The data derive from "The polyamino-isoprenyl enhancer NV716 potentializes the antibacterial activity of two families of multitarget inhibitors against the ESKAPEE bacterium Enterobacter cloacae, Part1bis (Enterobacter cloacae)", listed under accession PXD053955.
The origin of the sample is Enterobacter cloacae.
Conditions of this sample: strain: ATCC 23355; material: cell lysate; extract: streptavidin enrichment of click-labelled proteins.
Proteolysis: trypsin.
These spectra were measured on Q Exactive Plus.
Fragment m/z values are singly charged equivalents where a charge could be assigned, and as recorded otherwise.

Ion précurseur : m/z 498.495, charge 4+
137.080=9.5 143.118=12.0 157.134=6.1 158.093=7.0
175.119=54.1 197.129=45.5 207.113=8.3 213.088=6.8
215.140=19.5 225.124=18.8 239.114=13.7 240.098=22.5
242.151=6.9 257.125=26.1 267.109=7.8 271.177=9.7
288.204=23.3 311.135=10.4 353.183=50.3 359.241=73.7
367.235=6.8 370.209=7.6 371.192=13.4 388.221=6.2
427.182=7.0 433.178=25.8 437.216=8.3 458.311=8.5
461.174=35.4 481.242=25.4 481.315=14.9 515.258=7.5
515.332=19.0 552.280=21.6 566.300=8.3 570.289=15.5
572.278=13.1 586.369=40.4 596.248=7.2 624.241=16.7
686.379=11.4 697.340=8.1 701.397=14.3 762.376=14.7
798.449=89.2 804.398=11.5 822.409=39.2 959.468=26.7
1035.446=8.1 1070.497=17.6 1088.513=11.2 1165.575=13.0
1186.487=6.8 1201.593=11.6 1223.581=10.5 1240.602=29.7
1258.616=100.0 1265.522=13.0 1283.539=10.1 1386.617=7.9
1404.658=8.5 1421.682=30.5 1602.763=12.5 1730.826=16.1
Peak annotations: y1 +R (175.119) | y2 +L (288.204) | y3 +A (359.241) | y4 +V (458.311) | y5 +G (515.332) | y6 +A (586.369) | y8 +PD[Cation:Al] (822.409) | y9 +H (959.468) | y10 +E (1088.513) | y11 +I (1201.593) | y12 +G (1258.616) | y13 +Y (1421.682) | b3 +EIQ (371.192) | b5 +QA (570.289) | y1-NH3 (158.093) | y2-NH3 (271.177) | y8-H2O (804.398) | y10-H2O (1070.497) | y12-H2O (1240.602) | y13-NH3 (1404.658) | y15-H2O (1602.763) | y16-H2O (1730.826) | b2-H2O (225.124) | b3-H2O (353.183) | b4-H2O (481.242) | b5-H2O (552.280) | a2 (215.140) | int EH-CO (239.114) | int IQ (242.151) | int QQ (257.125) | int EH (267.109) | int IQQ (370.209) | int GIEH (437.216)
Proposed peptide: EIQQAYGIEHPDAGVALR + an aluminium ion in place of three protons (+23.958 Da) (site open) [probable]
Measured neutral mass: 1989.951 Da